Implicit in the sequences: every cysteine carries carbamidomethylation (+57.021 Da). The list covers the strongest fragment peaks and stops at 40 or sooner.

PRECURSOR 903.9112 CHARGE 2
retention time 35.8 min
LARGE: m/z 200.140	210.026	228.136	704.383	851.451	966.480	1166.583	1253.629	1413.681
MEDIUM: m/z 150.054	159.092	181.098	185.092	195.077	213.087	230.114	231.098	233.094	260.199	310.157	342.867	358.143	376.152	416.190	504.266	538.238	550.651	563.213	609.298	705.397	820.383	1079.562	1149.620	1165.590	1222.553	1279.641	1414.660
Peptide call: ETYCSSLDFSLEDLK
P(correct): 99%
Modified residues: only the fixed ones | Elemental formula: C78H119N17O30S | Theoretical neutral mass: 1805.8029 Da | Bond coverage: 9 of 14 | Observed mass: 1805.808 Da | Residues the ladder does not order: E1-T2, Y3-C4, S10-L11, E12-D13, L14-K15
Marked peaks: 213.087 b(2)-18; 231.098 b(2); 260.199 y(2); 376.152 b(3)-18; 504.266 y(4); 704.383 y(6); 851.451 y(7); 966.480 y(8); 1079.562 y(9); 1166.583 y(10); 1253.629 y(11)

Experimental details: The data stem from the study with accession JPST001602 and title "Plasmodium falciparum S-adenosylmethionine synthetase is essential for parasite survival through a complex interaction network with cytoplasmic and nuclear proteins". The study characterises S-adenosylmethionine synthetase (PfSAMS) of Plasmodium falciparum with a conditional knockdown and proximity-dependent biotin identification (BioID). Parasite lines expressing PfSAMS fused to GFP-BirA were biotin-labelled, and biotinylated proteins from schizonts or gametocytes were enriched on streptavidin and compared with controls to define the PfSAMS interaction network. Experimental condition: organism: Plasmodium falciparum; strain: NF54; extract: streptavidin pull-down of biotinylated proteins; method: nanoLC-MS/MS Orbitrap Exploris 480 DDA positive mode. Enzymatic digestion was performed using trypsin. Fragmentation = HCD.